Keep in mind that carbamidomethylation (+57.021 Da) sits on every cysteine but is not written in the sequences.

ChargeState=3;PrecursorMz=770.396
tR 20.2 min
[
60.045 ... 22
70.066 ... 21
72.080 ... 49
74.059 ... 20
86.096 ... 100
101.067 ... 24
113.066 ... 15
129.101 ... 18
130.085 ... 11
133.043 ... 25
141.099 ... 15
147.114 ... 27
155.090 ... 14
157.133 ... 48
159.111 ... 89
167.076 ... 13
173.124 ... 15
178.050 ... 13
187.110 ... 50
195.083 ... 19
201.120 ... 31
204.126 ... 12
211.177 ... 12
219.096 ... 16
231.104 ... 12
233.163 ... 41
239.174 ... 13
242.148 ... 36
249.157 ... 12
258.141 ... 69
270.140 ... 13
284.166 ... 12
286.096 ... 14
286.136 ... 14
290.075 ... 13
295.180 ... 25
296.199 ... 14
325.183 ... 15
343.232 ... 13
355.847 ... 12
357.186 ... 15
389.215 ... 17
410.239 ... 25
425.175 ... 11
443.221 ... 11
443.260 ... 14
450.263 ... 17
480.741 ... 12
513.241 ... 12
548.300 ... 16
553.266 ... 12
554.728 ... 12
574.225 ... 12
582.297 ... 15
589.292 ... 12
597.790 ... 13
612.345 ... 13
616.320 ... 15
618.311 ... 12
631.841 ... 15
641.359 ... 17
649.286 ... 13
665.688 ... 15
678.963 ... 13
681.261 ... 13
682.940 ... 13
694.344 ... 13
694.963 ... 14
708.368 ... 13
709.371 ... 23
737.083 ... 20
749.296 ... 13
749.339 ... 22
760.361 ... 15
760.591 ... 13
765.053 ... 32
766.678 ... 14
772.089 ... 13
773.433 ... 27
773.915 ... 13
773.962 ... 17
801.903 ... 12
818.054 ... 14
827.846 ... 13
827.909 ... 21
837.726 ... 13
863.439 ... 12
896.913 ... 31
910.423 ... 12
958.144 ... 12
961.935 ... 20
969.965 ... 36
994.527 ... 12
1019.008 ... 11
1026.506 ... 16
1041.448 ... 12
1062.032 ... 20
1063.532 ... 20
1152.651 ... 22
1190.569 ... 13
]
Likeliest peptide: SVAIGIDLGTTYSCVGVFQHGK 0.60
Precursor neutral mass: 2308.166 Da
Peaks accounted for: 60.045: a1+, 72.080: V immonium, 74.059: T immonium, 86.096: L/I immonium, 129.101: y1-H2O+, 130.085: y1-NH3+, 133.043: C(cam) immonium, 147.114: y1+, 159.111: a2+, 187.110: b2+, 242.148: internal-AIG, 258.141: b3+, 410.239: b5-H2O+, 616.320: y5+, 969.965: y18++, 1026.506: y19++, 1062.032: y20++

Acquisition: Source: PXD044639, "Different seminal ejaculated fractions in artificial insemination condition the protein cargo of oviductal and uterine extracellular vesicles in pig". The sample was prepared from Sus scrofa domesticus. Sample details: strain: Large White x Landrace crossbred sows; time: day 6 after onset of estrus or insemination; method: Agilent 6550 Q-TOF, reversed-phase C18, positive ESI, auto MS/MS. Proteins were digested with trypsin. The spectra were recorded with CID fragmentation.